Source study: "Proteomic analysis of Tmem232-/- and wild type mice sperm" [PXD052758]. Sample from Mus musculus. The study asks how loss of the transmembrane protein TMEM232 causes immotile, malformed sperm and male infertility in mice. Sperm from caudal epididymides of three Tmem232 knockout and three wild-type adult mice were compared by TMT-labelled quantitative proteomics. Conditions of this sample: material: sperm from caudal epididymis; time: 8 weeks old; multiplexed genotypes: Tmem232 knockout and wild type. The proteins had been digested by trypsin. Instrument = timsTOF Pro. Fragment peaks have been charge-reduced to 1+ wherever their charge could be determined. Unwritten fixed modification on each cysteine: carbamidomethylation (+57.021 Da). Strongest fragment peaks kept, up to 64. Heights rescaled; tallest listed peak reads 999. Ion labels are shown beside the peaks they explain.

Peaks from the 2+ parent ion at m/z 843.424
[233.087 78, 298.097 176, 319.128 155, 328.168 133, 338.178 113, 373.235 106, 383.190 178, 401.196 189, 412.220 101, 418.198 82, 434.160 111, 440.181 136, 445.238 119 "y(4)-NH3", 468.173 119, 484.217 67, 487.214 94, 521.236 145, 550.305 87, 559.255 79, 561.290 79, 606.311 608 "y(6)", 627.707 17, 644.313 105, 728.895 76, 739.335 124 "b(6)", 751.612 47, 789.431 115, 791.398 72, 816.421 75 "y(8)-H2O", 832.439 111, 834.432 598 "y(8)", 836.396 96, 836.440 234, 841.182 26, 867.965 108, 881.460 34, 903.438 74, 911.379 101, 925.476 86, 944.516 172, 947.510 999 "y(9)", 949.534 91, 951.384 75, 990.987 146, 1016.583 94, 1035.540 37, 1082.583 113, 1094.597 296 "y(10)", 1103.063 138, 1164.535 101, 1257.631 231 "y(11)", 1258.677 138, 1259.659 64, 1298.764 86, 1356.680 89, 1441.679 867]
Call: EADIYFLIDGSSSIR
Estimated probability: 90%
Cleavages seen: 5 of 14 | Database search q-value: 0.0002 | Organism: Mus musculus | Residues the ladder does not order: E1-I4, I8-D9, G10-R15